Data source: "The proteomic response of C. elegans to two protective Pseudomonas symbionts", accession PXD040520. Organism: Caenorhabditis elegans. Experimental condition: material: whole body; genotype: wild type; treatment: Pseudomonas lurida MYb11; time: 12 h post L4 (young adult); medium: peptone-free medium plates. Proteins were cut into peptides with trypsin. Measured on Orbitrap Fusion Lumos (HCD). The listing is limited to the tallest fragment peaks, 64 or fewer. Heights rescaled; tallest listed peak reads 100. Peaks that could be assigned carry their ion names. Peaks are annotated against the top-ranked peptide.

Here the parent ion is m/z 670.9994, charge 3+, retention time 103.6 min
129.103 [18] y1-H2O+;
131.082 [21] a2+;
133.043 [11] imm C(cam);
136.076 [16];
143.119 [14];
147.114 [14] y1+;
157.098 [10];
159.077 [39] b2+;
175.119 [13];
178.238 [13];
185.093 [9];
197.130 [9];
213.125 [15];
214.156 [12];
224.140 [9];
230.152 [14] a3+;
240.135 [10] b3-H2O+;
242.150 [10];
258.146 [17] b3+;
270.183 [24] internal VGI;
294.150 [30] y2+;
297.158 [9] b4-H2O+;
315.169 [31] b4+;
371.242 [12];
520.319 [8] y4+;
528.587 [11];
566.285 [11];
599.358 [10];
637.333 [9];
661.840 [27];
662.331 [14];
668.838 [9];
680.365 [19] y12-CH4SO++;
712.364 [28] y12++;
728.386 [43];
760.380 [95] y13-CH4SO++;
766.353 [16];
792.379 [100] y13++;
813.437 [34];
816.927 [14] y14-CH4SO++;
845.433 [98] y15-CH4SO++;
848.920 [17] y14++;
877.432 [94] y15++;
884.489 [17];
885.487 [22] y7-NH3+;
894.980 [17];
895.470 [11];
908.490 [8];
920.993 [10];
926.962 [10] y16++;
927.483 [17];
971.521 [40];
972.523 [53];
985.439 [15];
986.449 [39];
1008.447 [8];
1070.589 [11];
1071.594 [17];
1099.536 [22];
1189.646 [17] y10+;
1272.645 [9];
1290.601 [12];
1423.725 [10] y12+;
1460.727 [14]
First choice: SAVGIC(+57.02)SM(+15.99)GVMRPELIM(+15.99)K
P(correct): 0.95
Competing matches: none close
PTMs: carbamidomethylation on C6, oxidation on M8 and oxidation on M17; Formula: C83H147N23O26S4; Calculated mass: 2009.9770 Da; Precursor error: -0.3 ppm; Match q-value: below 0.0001; From protein: V-type proton ATPase 16 kDa proteolipid subunit c 2 (vha-2, C0HLB3); Location: 40-57; Taxon: Caenorhabditis elegans; Neutral mass: 2009.976 Da